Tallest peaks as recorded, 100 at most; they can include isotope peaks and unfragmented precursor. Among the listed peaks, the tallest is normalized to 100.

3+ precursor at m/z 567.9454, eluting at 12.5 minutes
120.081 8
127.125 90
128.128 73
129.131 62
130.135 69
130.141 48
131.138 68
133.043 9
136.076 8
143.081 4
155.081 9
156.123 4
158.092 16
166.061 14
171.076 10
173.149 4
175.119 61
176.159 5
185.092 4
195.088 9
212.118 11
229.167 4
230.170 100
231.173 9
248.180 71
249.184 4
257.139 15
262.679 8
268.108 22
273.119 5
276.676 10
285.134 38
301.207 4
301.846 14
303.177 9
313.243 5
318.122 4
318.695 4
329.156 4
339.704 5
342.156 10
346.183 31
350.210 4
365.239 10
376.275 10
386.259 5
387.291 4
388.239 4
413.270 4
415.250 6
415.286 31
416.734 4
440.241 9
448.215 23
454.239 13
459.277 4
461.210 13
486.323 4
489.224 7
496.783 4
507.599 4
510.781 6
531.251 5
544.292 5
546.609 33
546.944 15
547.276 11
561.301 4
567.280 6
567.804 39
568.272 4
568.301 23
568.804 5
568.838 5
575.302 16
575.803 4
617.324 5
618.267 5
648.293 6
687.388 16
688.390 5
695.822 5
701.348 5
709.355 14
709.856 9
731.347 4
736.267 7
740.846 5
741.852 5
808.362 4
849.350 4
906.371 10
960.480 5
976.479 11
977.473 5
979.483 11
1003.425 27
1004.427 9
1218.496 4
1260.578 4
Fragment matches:
m/z 175.119: y1 +R
m/z 346.183: y3 +NG
m/z 461.210: y4 +D
m/z 736.267: y6 +C(cam)D
m/z 849.350: y7 +L
m/z 906.371: y8 +G
m/z 1003.425: y9 +P
m/z 709.355: y11 2+ +GK(tmt)
m/z 285.134: b2 +FH
m/z 342.156: b3 +G
m/z 350.210: b4 2+ +K(tmt)
m/z 158.092: y1-NH3
m/z 329.156: y3-NH3
m/z 257.139: a2
m/z 120.081: Imm-F
m/z 133.043: Imm-C(cam)
m/z 230.170: tag ion
m/z 127.125: reporter ion
m/z 128.128: reporter ion
m/z 129.131: reporter ion
m/z 130.135: reporter ion
m/z 130.141: reporter ion
m/z 131.138: reporter ion
m/z 231.173: tag ion isotope
m/z 709.856: y11 2+ isotope
m/z 1004.427: y9 isotope
Peptide call: FHGK(tmt)PGLC(cam)DDNGR, fairly confident, 90%
Explained intensity: 54%
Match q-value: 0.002
Protein match: Hemocyanin type 2 (A0A7R6MNQ8)
Stretches of unproven order: F1-H2, C8-D9, N11-G12

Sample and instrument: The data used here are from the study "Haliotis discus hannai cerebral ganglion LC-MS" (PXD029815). Sample organism: Haliotis discus hannai. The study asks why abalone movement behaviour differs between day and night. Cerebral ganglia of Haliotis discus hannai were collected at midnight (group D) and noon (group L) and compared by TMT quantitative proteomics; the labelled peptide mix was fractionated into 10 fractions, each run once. Conditions of this sample: run type: fraction series; material: cerebral ganglion; time of day: 00:00 (group D) and 12:00 (group L) mixed in TMT set. The peptides come from proteins digested with trypsin. Acquired on LTQ FT with HCD.